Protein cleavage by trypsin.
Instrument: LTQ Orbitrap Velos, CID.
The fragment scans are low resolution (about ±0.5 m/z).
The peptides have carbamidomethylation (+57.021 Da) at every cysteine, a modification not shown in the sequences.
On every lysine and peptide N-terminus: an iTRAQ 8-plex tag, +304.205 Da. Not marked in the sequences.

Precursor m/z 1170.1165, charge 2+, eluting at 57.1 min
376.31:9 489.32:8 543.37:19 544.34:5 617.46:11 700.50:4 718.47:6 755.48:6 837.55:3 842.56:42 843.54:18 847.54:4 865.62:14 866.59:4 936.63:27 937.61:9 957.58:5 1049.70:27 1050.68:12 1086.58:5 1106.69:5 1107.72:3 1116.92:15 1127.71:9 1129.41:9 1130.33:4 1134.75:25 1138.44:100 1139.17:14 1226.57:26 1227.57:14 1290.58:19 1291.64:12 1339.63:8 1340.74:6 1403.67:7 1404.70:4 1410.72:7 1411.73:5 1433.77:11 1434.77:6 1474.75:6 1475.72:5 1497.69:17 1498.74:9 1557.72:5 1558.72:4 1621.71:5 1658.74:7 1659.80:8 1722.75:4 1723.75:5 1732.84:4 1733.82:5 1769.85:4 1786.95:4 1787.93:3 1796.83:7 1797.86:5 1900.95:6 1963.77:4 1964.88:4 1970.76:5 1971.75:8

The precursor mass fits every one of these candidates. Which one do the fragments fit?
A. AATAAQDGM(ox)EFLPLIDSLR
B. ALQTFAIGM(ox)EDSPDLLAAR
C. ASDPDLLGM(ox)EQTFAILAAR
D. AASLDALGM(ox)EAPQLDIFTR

B
The number of matched b and y ions is 3 for A, 21 for B, 5 for C and 2 for D.

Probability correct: 0.99
Fragment annotation: y5 543.37 | y7 755.48 | y8 842.56 | y9 957.58 | y10 1086.58 | y12 1290.58 | y13 1403.67 | y14 1474.75 | y15 1621.71 | b1 376.31 | b2 489.32 | b3 617.46 | b4 718.47 | b5 865.62 | b6 936.63 | b7 1049.70 | b8 1106.69 | b11 1497.69 | b14 1796.83 | b4-H2O 700.50 | b5-H2O 847.54 | a5 837.55 | y5 iso1 544.34 | y8 iso1 843.54 | b5 iso1 866.59 | b6 iso1 937.61 | b7 iso1 1050.68 | b8 iso1 1107.72 | y12 iso1 1291.64 | y13 iso1 1404.70 | y14 iso1 1475.72 | b11 iso1 1498.74 | b14 iso1 1797.86